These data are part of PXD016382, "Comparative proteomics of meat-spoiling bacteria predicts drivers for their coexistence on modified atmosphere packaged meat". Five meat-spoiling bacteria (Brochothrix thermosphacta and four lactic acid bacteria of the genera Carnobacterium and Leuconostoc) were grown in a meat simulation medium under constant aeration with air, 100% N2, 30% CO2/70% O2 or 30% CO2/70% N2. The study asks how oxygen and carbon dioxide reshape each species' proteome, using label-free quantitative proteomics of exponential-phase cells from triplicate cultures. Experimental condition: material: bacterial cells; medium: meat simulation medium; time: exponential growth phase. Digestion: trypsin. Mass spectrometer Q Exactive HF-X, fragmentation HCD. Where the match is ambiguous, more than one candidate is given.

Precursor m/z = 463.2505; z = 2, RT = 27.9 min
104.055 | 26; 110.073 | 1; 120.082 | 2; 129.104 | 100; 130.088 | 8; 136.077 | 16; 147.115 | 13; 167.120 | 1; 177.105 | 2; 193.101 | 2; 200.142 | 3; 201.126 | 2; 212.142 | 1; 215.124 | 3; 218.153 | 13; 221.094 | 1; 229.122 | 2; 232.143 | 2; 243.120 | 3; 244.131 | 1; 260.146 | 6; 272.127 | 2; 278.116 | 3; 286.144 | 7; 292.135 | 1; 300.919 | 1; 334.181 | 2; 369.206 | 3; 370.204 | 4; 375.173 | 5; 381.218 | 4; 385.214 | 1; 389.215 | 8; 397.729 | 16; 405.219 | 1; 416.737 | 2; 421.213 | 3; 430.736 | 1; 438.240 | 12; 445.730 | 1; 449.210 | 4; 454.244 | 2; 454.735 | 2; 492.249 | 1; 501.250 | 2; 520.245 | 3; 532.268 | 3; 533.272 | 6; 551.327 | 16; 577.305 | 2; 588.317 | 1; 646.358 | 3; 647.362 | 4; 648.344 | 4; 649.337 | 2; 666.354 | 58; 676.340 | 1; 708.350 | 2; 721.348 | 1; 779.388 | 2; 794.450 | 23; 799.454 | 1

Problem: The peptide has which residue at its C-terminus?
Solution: K (lysine).

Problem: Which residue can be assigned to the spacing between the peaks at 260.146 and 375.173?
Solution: The peaks are 115.027 apart, matching aspartate (D) with residue mass 115.027.

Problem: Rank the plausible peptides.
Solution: MKDLGYAK
Certainty: 99%
Other candidates: none

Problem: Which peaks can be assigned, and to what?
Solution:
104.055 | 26 [imm. M]; 110.073 | 1 [unknown]; 120.082 | 2 [unknown]; 129.104 | 100 [y1-H2O]; 130.088 | 8 [y1-NH3]; 136.077 | 16 [imm. Y]; 147.115 | 13 [y1]; 167.120 | 1 [unknown]; 177.105 | 2 [unknown]; 193.101 | 2 [int. GY-CO]; 200.142 | 3 [y2-H2O]; 201.126 | 2 [y2-NH3]; 212.142 | 1 [unknown]; 215.124 | 3 [unknown]; 218.153 | 13 [y2]; 221.094 | 1 [int. GY]; 229.122 | 2 [int. DL]; 232.143 | 2 [unknown]; 243.120 | 3 [b2-NH3]; 244.131 | 1 [int. KD]; 260.146 | 6 [b2]; 272.127 | 2 [unknown]; 278.116 | 3 [unknown]; 286.144 | 7 [int. DLG]; 292.135 | 1 [int. GYA]; 300.919 | 1 [unknown]; 334.181 | 2 [int. LGY]; 369.206 | 3 [unknown]; 370.204 | 4 [unknown]; 375.173 | 5 [b3]; 381.218 | 4 [y3]; 385.214 | 1 [unknown]; 389.215 | 8 [y7-NH3(2+)]; 397.729 | 16 [y7(2+)]; 405.219 | 1 [int. LGYA]; 416.737 | 2 [unknown]; 421.213 | 3 [y4-NH3]; 430.736 | 1 [unknown]; 438.240 | 12 [y4]; 445.730 | 1 [unknown]; 449.210 | 4 [int. DLGY]; 454.244 | 2 [p-H2O(2+)]; 454.735 | 2 [p-NH3(2+)]; 492.249 | 1 [unknown]; 501.250 | 2 [unknown]; 520.245 | 3 [unknown]; 532.268 | 3 [unknown]; 533.272 | 6 [unknown]; 551.327 | 16 [y5]; 577.305 | 2 [unknown]; 588.317 | 1 [unknown]; 646.358 | 3 [unknown]; 647.362 | 4 [unknown]; 648.344 | 4 [y6-H2O]; 649.337 | 2 [unknown]; 666.354 | 58 [y6]; 676.340 | 1 [unknown]; 708.350 | 2 [b6]; 721.348 | 1 [unknown]; 779.388 | 2 [b7]; 794.450 | 23 [y7]; 799.454 | 1 [unknown]